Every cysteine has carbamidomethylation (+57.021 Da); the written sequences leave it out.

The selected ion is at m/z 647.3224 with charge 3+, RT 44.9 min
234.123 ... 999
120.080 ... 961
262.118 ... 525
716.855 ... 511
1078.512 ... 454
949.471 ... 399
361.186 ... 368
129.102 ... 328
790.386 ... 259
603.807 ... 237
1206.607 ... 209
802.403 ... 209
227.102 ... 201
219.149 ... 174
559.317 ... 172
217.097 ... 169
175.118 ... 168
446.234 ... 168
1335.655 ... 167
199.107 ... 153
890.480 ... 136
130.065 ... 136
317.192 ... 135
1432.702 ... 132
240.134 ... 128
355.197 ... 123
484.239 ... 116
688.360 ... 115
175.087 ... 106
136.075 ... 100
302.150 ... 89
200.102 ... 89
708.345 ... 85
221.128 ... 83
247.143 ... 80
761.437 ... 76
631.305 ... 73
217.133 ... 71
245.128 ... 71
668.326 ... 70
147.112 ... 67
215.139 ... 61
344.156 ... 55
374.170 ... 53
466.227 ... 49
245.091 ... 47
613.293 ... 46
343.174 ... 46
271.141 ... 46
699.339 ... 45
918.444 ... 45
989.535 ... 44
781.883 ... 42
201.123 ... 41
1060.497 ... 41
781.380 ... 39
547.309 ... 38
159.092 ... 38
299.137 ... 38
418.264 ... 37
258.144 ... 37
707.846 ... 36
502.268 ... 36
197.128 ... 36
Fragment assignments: {"120.080": "immonium F", "175.118": "y1", "199.107": "int PE-28", "217.133": "int FP-28", "219.149": "int FV-28", "227.102": "int PE", "234.123": "a2", "240.134": "int EK-18", "245.091": "b2-17", "245.128": "int FP", "247.143": "int FV", "258.144": "int EK", "262.118": "b2", "317.192": "y3", "343.174": "b3-18", "344.156": "b3-17", "355.197": "int PEK", "361.186": "b3", "374.170": "int FPE", "446.234": "y4", "484.239": "int PEKE", "502.268": "int FPEK", "559.317": "y5", "603.807": "y10^2", "631.305": "int PEKEF", "668.326": "y11^2", "688.360": "y6", "707.846": "y12-18^2", "708.345": "y12-17^2", "716.855": "y12^2", "781.380": "y13-18^2", "781.883": "y13-17^2", "790.386": "y13^2", "802.403": "y7", "949.471": "y8", "1060.497": "y9-18", "1078.512": "y9", "1206.607": "y10", "1335.655": "y11", "1432.702": "y12"}
Best match: NFVFPEKEFNELEAAR, very strong
Monoisotopic mass: 1938.9476 Da | Precursor error: -1.1 ppm | Share of listed intensity explained: 80% | Precursor neutral mass: 1938.945 Da | Order not shown by the fragments: N1-F2

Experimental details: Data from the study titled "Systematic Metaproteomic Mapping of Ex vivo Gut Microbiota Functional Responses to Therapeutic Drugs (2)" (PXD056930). The sample: organism: human gut metagenome; material: feces (ex vivo cultured gut microbiota). Cleaved with trypsin. Fragmentation: HCD; instrument: Orbitrap Exploris 480.